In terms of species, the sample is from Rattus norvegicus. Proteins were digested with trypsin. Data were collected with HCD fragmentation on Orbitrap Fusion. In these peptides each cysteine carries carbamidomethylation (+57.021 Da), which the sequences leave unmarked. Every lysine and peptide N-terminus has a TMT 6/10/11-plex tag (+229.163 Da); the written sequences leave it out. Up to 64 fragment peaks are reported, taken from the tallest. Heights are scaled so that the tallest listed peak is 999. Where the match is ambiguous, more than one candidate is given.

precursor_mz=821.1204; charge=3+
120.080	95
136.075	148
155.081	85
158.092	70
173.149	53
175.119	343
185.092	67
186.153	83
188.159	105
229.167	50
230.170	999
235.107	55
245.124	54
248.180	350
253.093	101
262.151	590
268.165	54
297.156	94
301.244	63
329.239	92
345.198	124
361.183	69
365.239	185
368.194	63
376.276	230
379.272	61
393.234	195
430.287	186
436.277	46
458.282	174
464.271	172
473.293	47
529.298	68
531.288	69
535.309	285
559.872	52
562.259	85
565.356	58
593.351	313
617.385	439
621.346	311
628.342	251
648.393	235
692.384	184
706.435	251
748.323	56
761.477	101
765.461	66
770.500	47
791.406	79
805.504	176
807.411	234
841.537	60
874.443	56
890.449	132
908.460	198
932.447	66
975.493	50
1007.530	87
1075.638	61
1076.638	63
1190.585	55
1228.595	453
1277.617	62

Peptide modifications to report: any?
No, nothing to report.

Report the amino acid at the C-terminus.
R, that is, arginine.

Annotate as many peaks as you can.
175.119: y1 | 262.151: y2 | 562.259: y5 | 748.323: y7 | 932.447: y9 | 1228.595: y12 | 393.234: b1 | 464.271: b2 | 535.309: b3 | 648.393: b4 | 761.477: b5 | 559.872: b6(2+) | 617.385: b7(2+) | 765.461: b10(2+) | 158.092: y1-NH3 | 245.124: y2-NH3 | 365.239: a1 | 436.277: a2 | 297.156: int(PAQ) | 368.194: int(PAQA) | 136.075: immonium Y | 230.170: intact tag

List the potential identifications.
YAALLKDPAQALGEQGDSR (0.99)
Likely interfering peptide: DLYANTVLSGGTTM(ox)YPGIADR, 3+, precursor 820.75. Ions: 361.183: y3 | 458.282: b2 | 531.288: y5 | 621.346: b3 | 628.342: y6 | 692.384: b4 | 791.406: y7